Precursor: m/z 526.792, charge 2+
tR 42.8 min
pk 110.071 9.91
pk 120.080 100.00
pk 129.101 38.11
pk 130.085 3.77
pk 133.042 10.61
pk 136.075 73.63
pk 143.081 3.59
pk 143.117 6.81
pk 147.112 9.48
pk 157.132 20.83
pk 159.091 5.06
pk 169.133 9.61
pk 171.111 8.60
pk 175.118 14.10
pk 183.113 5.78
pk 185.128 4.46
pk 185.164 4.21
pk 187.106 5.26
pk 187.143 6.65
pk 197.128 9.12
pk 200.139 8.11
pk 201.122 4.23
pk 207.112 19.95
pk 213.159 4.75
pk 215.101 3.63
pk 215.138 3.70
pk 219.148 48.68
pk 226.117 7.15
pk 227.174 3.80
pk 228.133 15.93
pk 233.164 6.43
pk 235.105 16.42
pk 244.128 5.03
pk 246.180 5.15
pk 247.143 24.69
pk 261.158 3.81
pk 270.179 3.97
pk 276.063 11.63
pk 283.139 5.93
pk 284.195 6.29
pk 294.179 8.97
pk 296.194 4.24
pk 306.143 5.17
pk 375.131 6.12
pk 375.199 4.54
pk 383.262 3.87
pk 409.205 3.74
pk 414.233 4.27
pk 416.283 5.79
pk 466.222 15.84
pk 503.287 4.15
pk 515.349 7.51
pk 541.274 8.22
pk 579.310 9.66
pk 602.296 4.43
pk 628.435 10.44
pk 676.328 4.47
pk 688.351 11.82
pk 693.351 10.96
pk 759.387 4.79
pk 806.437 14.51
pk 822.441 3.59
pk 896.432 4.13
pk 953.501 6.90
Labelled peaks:
294.179: y2
409.205: y3
466.222: y4
579.310: y5
693.351: y6
806.437: y7
953.501: y8
247.143: b2
676.328: y6-NH3
219.148: a2
375.199: int. FLN
414.233: int. IGDK
120.080: imm(F)
Shortlist:
1) VFLNIGDKF - 0.99
Mods: none | Matched intensity: 35% | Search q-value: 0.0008 | Observed mass: 1051.569 Da

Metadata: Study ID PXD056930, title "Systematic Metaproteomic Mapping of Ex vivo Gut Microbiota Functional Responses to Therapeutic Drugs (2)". Ex vivo fecal microbiota cultured with drugs; proteins trypsin-digested; label-free nanoLC-MS/MS on C18 tip column, 1 h gradient, Orbitrap Exploris 480, DDA top-15 HCD. The sample: organism: human gut metagenome; material: feces (ex vivo cultured gut microbiota). Digestion enzyme: trypsin. Instrument and fragmentation method: Orbitrap Exploris 480, HCD.